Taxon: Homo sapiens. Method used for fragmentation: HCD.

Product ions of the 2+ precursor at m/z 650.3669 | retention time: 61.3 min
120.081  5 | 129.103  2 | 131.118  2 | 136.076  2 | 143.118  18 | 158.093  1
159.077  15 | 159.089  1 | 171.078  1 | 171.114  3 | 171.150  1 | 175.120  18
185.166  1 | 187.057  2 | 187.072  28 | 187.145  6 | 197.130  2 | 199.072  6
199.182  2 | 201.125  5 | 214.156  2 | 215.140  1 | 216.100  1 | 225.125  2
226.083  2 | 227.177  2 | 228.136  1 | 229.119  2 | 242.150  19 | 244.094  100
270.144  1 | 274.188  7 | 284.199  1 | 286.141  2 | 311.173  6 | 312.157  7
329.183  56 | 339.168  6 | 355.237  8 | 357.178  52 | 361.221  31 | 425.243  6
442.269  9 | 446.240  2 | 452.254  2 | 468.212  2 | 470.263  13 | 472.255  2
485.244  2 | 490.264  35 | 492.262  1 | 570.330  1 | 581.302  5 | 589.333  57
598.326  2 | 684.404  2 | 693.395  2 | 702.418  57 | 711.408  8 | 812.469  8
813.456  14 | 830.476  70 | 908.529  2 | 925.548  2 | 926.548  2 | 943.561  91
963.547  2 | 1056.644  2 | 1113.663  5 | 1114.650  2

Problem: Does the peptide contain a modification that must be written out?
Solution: No modification to report.

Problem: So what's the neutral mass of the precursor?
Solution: That works out to 1298.719 Da: (m/z − 1.00728) × 2.

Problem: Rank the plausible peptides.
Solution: DAGILQLVESVR
Confidence: 99%
Could also be: none

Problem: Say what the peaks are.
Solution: b3+ = 244.094, y8+ = 943.561, y7+ = 830.476, y6+ = 702.418, y5+ = 589.333, a4+ = 329.183, b4+ = 357.178, y4+ = 490.264, y3+ = 361.221, b2+ = 187.072, LQ internal = 242.150, GI-CO internal = 143.118, y1+ = 175.120, a2+ = 159.077, y7-NH3+ = 813.456, b5+ = 470.263, a5+ = 442.269, ILQ internal = 355.237, b7+ = 711.408, y7-H2O+ = 812.469, y2+ = 274.188, b4-H2O+ = 339.168, y10+ = 1113.663, VE-CO internal = 201.125, GI internal = 171.114, b6+ = 598.326, b3-H2O+ = 226.083, IL-CO internal = 199.182, y4-H2O+ = 472.255, b7-H2O+ = 693.395, y9+ = 1056.644, b5-H2O+ = 452.254, VE internal = 229.119, LQ-CO internal = 214.156, y6-H2O+ = 684.404, y8-H2O+ = 925.548, IL internal = 227.177, a6+ = 570.330, y1-NH3+ = 158.093, GIL internal = 284.199, a3+ = 216.100